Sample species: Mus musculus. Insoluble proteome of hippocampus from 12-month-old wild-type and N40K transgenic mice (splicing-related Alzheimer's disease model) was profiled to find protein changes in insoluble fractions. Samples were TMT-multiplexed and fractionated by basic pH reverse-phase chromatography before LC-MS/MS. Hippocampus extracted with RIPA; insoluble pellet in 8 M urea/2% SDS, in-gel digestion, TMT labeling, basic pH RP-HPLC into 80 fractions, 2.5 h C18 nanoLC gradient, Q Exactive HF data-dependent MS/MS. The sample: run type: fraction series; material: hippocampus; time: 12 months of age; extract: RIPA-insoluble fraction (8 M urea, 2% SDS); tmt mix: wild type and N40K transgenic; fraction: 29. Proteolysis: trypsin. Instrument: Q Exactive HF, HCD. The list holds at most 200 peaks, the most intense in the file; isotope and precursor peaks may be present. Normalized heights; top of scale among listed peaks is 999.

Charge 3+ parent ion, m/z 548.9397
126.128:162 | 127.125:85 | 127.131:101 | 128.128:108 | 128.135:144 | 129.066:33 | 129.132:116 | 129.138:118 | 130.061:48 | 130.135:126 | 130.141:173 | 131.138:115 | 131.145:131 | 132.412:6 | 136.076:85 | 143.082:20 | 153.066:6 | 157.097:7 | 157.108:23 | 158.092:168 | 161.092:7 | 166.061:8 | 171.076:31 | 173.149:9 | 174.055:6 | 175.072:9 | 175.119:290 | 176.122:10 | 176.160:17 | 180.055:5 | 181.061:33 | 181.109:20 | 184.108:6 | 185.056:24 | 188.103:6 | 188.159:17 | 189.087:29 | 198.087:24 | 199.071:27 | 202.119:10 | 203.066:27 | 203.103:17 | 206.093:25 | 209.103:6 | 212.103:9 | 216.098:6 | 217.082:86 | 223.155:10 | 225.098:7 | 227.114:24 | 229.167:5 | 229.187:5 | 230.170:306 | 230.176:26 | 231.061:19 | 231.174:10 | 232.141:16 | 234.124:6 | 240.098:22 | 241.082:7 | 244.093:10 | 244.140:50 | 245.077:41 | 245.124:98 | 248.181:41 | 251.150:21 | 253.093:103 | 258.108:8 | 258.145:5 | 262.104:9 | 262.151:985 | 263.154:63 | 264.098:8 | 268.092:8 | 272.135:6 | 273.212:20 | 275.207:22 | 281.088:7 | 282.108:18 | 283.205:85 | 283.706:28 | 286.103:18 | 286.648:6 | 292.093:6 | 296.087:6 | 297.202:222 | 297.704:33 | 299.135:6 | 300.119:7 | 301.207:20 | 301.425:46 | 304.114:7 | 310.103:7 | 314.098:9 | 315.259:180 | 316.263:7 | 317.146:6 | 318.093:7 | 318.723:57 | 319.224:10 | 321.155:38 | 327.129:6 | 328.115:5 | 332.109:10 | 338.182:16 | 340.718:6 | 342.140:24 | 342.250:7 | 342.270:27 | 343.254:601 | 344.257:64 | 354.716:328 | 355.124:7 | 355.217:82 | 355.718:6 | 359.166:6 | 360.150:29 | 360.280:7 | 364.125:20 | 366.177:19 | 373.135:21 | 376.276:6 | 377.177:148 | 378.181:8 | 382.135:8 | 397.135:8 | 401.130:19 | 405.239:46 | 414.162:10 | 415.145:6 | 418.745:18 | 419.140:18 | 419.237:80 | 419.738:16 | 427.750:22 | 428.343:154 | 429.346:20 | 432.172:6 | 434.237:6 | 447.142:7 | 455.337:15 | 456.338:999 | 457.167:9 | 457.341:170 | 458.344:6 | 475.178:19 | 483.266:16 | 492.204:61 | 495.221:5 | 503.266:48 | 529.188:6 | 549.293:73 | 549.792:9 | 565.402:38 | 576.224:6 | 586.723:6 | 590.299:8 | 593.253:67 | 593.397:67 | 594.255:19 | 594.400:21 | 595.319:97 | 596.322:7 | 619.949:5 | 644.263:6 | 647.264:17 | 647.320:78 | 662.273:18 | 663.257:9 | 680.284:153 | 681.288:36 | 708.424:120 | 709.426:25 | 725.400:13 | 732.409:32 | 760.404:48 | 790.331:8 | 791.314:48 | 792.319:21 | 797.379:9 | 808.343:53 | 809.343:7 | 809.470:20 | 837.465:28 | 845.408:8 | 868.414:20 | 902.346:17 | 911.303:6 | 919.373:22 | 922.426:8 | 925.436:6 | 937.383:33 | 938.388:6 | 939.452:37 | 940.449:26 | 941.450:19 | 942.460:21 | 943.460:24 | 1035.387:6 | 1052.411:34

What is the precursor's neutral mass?
1643.797 Da, from (m/z − 1.00728) × 3.

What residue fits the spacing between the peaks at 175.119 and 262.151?
The interval measures 87.032 and matches serine (S), residue mass 87.032.

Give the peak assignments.
126.128  tag reporter
127.125  tag reporter
127.131  tag reporter
128.128  tag reporter
128.135  tag reporter
129.132  tag reporter
129.138  tag reporter
130.135  tag reporter
130.141  tag reporter
131.138  tag reporter
131.145  tag reporter
157.108  y1-H2O
158.092  y1-NH3
161.092  internal ST-CO
171.076  internal ST-H2O
175.072  internal DS-CO
175.119  y1
176.122  y1 M+1
185.056  internal DS-H2O
188.103  internal QS-CO
189.087  internal ST
198.087  internal QS-H2O
199.071  internal TD-H2O
203.066  internal DS
216.098  internal QS
217.082  internal TD
223.155  internal LH-CO
225.098  internal HD-CO
230.170  cleaved tag
231.061  internal DD
231.174  cleaved tag M+1
240.098  internal EQ-H2O
244.140  y2-H2O
245.077  internal DE
245.124  y2-NH3
251.150  internal LH
253.093  internal HD
258.108  internal EQ
262.151  y2
263.154  y2 M+1
286.103  internal STD-H2O
297.202  b3^2
297.704  b3^2 M+1
299.135  internal QST-H2O
304.114  internal STD
314.098  internal TDD-H2O
315.259  a1
316.263  a1 M+1
317.146  internal QST
318.093  internal DDS
332.109  internal TDD
343.254  b1
344.257  b1 M+1
354.716  b4^2
355.124  internal DEQ-H2O
355.217  b4^2 M+1
355.718  b4^2 M+2
359.166  y3-H2O
360.150  y3-NH3
364.125  internal HDE-H2O
366.177  internal LHD
373.135  internal DEQ
377.177  y3
378.181  y3 M+1
382.135  internal HDE
419.140  internal STDD
419.237  b5^2
419.738  b5^2 M+1
428.343  a2
429.346  a2 M+1
432.172  internal QSTD
456.338  b2
457.341  b2 M+1
458.344  b2 M+2
475.178  y4-NH3
483.266  b6^2
492.204  y4
495.221  internal LHDE
565.402  a3
576.224  y5-NH3
586.723  y10-NH3^2
593.253  y5
593.397  b3
594.255  y5 M+1
594.400  b3 M+1
662.273  y6-H2O
663.257  y6-NH3
680.284  y6
681.288  y6 M+1
708.424  b4
709.426  b4 M+1
790.331  y7-H2O
791.314  y7-NH3
792.319  y7-NH3 M+1
808.343  y7
809.343  y7 M+1
809.470  a5
837.465  b5
919.373  y8-H2O
937.383  y8
938.388  y8 M+1
1035.387  y9-NH3
1052.411  y9

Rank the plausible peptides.
* [+229.1629]-LLHDEQSTDDSR (confidence 99%)
Apparently also in the isolation window: [+229.1629]-ASDSGLYR, charge 2, m/z 549.29; its peaks: y2 338.182, b3 503.266, b4 590.299, y5 595.319, b5 647.320, b6 760.404, y7 797.379